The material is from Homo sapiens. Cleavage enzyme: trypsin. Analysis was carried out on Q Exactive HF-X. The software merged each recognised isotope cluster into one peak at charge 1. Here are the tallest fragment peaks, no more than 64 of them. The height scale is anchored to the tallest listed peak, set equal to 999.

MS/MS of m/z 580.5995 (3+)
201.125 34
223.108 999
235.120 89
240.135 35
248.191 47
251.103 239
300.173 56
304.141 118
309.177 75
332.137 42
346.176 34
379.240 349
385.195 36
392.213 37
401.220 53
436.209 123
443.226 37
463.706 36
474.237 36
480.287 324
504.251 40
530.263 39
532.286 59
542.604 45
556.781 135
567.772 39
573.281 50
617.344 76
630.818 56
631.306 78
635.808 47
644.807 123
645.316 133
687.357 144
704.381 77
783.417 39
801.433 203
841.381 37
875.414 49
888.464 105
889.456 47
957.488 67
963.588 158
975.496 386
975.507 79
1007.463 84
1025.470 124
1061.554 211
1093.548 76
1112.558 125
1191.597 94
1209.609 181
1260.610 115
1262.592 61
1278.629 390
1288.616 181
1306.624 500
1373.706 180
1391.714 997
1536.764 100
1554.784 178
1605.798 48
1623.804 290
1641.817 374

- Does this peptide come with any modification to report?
  Yes, phosphorylation on S4 and a heavy SILAC label on R15.

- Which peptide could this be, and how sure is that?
  SYIS(+79.97)PHSSPSHTPTR(+6.02)
Match probability: 95%

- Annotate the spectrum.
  [(223.108, "a2"), (235.120, "int(PH)"), (251.103, "b2"), (300.173, "y5-18^2"), (309.177, "y5^2"), (346.176, "b3-18"), (379.240, "y3"), (392.213, "y7-18^2"), (401.220, "y7^2"), (480.287, "y4"), (530.263, "b5-98"), (556.781, "y10^2"), (617.344, "y5"), (687.357, "y6-17"), (704.381, "y6"), (783.417, "y7-18"), (801.433, "y7"), (841.381, "b8-98"), (888.464, "y8"), (957.488, "y9-18"), (975.496, "y9"), (1025.470, "b10-98"), (1112.558, "y10"), (1191.597, "y11-18"), (1209.609, "y11"), (1278.629, "y12-98"), (1391.714, "y13-98"), (1554.784, "y14-98")]

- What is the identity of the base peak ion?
  Ion: a2. m/z: 223.108. Corresponds to the first 2 residues (SY), charge 1+, minus CO.

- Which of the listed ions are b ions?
  b2.

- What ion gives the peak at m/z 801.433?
  The peak at m/z 801.433 comes from y7, that is, the last 7 residues (PSHTPTR), charge 1+.